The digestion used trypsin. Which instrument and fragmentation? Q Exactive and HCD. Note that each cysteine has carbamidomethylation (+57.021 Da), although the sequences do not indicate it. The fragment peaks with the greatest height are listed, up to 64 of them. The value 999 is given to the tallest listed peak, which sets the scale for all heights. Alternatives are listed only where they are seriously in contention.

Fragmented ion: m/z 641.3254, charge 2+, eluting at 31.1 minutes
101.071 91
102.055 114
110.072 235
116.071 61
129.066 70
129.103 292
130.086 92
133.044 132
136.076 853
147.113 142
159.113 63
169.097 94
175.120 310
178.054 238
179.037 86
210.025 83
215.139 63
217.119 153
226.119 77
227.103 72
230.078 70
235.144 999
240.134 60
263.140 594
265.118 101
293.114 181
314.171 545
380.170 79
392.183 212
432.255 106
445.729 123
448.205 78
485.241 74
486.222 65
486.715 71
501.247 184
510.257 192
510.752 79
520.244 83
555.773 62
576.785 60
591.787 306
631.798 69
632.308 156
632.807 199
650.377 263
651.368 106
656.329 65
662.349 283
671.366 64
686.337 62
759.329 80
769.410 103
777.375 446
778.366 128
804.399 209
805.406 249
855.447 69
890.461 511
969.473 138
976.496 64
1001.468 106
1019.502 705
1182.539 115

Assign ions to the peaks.
y1 +R at 175.120; y3 +KE at 432.255; y5 +TE at 662.349; y6 +D at 777.375; y7 +L at 890.461; y7++ at 445.729; y8 +E at 1019.502; y8++ at 510.257; y9++ +Y at 591.787; b2 +VY at 263.140; b3 +E at 392.183; y8-H2O++ at 501.247; a2 at 235.144; precursor-NH3++ at 632.807; internal YE-CO at 265.118; internal YE at 293.114; imm(E) at 102.055; imm(Y) at 136.076

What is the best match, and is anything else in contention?
#1 VYELDTEKER (0.99)

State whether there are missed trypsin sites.
Uncut after K8; total 1.

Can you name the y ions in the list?
y1, y3, y5, y6, y7, y8 and y9.

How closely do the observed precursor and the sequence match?
From the calculated m/z, 641.3197, an error of +8.9 ppm follows.

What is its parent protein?
E3 ubiquitin-protein ligase RNF113A (RNF113A, O15541), residues 119 to 128.